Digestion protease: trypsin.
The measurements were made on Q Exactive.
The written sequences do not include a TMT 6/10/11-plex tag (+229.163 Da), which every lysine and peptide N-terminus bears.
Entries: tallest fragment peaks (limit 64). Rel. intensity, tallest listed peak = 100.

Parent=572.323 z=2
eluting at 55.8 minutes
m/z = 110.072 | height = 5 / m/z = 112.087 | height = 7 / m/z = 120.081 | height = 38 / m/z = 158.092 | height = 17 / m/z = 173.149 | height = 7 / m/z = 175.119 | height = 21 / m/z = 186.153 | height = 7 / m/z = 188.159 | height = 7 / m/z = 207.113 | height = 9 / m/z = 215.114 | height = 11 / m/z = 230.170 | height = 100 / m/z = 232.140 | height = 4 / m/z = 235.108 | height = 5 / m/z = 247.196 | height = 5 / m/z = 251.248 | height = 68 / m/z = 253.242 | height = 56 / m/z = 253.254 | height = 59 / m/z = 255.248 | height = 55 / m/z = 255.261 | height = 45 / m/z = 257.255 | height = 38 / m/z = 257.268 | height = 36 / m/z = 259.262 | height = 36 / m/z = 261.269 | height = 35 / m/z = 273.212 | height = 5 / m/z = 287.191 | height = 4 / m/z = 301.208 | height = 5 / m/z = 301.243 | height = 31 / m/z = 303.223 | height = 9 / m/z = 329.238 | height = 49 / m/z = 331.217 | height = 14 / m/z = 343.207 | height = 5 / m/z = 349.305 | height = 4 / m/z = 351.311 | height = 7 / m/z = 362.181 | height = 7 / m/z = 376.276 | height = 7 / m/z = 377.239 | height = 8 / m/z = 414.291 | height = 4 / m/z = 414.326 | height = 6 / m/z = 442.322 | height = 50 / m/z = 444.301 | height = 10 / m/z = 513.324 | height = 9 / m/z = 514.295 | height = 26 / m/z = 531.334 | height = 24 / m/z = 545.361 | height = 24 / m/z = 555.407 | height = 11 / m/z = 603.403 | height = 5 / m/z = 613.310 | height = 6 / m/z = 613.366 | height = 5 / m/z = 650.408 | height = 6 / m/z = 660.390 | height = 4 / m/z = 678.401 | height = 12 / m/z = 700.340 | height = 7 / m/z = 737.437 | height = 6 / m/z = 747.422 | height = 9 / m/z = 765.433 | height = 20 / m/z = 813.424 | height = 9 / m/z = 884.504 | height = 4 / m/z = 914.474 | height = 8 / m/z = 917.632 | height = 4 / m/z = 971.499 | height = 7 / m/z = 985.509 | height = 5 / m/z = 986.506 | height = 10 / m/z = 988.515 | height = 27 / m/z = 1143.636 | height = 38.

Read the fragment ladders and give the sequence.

The precursor has m/z 572.323 and charge 2+, which gives a neutral mass of 1142.631 Da.

Reading the y ions from the C-terminus, with water plus a proton (19.018) as the start:
y1 175.119: +156.101 = R
y2 232.140: +57.021 = G
y 613.310: +381.170 = unidentified residues
y 700.340: +87.030 = S
y 813.424: +113.084 = L/I
Step from the last y ion to MH+: 330.21 = T with the terminal +229.16

b-ion ladder, read starting at the N-terminus, from a single proton (1.007):
b1 331.217: +330.210 = T with the terminal +229.16
b2 444.301: +113.084 = L/I
b3 531.334: +87.033 = S
b4 678.401: +147.067 = F
b5 765.433: +87.032 = S
Subtract the last b ion from the whole peptide (MH+, less water): 360.20 = unidentified residues

Given the precursor mass, the b ion at 765.433 and the y ion at 232.140 break bonds that are 147.07 apart: F

The match is TLSFSFGR (calculated mass 1142.629 Da). The masses do not tell L from I, so that choice is not read from the ladders.

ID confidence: very strong
Peak identities: 230.170 whole tag | 1143.636 precursor | 120.081 imm. F | 531.334 b3 | 175.119 y1 | 765.433 b5 | 158.092 y1-NH3 | 331.217 b1 | 678.401 b4 | 215.114 y2-NH3 | 444.301 b2 | 813.424 y7 | 747.422 b5-H2O | 513.324 b3-H2O | 303.223 a1 | 112.087 imm. R-NH3 | 362.181 y3-NH3 | 700.340 y6 | 613.310 y5 | 650.408 a4 | 737.437 a5 | 660.390 b4-H2O | 232.140 y2